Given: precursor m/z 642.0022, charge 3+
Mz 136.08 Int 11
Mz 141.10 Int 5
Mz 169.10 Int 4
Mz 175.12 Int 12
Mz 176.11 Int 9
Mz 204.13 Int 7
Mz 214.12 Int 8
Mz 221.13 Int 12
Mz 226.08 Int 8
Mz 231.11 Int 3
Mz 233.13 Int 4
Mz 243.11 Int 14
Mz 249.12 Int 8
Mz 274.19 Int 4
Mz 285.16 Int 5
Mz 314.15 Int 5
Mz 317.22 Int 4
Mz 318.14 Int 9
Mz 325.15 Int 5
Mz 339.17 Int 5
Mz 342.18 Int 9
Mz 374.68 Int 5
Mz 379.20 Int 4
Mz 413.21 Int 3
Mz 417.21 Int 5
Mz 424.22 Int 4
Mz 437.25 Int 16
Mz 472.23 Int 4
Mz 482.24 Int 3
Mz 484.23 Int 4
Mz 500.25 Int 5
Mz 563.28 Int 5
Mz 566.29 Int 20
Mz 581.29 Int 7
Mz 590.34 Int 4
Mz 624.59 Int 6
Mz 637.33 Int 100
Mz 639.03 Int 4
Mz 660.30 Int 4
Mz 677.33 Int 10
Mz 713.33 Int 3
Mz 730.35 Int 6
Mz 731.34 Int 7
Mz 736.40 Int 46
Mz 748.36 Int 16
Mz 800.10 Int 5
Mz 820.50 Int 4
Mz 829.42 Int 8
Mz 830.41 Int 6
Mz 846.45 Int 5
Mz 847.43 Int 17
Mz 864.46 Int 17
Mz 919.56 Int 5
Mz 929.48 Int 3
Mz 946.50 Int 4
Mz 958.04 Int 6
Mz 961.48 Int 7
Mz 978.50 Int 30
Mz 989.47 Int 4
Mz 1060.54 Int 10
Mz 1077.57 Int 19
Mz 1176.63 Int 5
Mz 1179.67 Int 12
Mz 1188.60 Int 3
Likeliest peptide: FTSVQNAVVNQVAEYVR
Estimated confidence: firm
Precursor mass error: -0.1 ppm
Explained intensity: 76%
Cleavages seen: 13 of 16
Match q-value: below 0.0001
From protein: Endonuclease (Pden_2088, A1B3T6)
Position in protein: 467-483
Peak assignments: y1 = 175.12; y2 = 274.19; y3 = 437.25; y4 = 566.29; y5 = 637.33; y6 = 736.40; y7 = 864.46; y8 = 978.50; y9 = 1077.57; y10 = 1176.63; b2 = 249.12; b5 = 563.28; b6 = 677.33; b7 = 748.36; b8 = 847.43; b9 = 946.50; b10 = 1060.54; b11 = 1188.60; y7-H2O = 846.45; y7-NH3²⁺ = 424.22; y8-NH3 = 961.48; b2-H2O = 231.11; b3-H2O = 318.14; b4-H2O = 417.21; b6-NH3 = 660.30; b7-H2O = 730.35; b8-H2O = 829.42; b8-NH3 = 830.41; b9-NH3 = 929.48; a2 = 221.13; internal VN = 214.12; internal QN = 243.11; internal NAV = 285.16; internal QNA = 314.15; internal VQN = 342.18; internal VQNA = 413.21; immonium Y = 136.08

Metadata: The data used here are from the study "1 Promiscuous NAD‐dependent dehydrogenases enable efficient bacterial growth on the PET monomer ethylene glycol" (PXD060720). Species of origin: Paracoccus denitrificans SD1. The proteins had been digested by trypsin. Acquisition details: instrument Orbitrap Exploris 480, fragmentation HCD.